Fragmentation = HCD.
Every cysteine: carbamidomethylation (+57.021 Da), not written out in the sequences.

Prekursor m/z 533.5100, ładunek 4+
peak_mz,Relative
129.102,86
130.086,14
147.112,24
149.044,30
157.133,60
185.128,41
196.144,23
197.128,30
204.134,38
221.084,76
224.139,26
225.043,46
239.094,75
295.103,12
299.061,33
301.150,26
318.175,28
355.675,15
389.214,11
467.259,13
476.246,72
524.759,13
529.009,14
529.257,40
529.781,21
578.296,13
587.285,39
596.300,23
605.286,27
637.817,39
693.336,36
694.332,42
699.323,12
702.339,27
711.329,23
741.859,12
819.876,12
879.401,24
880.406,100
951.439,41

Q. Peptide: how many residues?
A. 19 residues in total.

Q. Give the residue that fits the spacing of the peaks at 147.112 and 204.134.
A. It works out to 57.022, which fits glycine (G) (residue mass 57.021).

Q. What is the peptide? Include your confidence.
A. QLKNEDETDRPSLESANGK, probability 0.99

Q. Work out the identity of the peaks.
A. 129.102 (y1-H2O) | 130.086 (y1-NH3) | 147.112 (y1) | 204.134 (y2) | 224.139 (b2-H2O) | 301.150 (y3-NH3) | 318.175 (y3) | 355.675 (b6-H2O(2+)) | 389.214 (y4) | 467.259 (b4-NH3) | 476.246 (y5) | 529.009 (parent-H2O(4+)) | 529.257 (parent-NH3(4+)) | 529.781 (y10(2+)) | 596.300 (b5-NH3) | 605.286 (y6) | 637.817 (y12(2+)) | 693.336 (y13-H2O(2+)) | 702.339 (y13(2+)) | 711.329 (b6-NH3) | 819.876 (b14-NH3(2+))